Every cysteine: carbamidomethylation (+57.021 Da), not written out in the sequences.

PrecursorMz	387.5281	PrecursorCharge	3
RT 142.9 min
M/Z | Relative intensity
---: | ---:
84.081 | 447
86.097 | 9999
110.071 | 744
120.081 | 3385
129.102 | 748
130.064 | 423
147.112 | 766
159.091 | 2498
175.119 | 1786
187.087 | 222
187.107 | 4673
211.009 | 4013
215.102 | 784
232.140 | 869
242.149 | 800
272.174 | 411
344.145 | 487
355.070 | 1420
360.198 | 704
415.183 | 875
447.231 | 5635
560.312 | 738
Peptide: DVEAWISQGR
Assignment confidence: 99%
PTMs: none
Chemical formula: C50H77N15O17
Monoisotopic mass: 1159.5622 Da
Precursor error: +0.2 ppm
Share of listed intensity explained: 68%
Bond coverage: 8 of 9
Precursor neutral mass: 1159.562 Da
Order not shown by the fragments: D1-V2
Fragment ions: L/I immonium at 86.097 | y4 at 447.231 | a2 at 187.107 | W immonium at 159.091 | y1 at 175.119 | b4 at 415.183 | y2 at 232.140 | b2 at 215.102 | y5 at 560.312 | y3 at 360.198 | b3 at 344.145

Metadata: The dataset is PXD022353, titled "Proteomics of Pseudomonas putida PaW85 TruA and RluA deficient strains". Sample: Pseudomonas putida KT2440. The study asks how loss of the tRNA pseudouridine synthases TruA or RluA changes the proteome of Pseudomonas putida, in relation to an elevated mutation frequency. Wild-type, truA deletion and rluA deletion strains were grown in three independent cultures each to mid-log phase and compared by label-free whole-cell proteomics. Conditions of this sample: strain: PaW85 (KT2440 isogenic); material: whole cells; genotype: wild type; medium: M9 glucose + casamino acids; time: mid-log phase. Proteolytic enzyme: trypsin. MS/MS acquired on LTQ Orbitrap XL.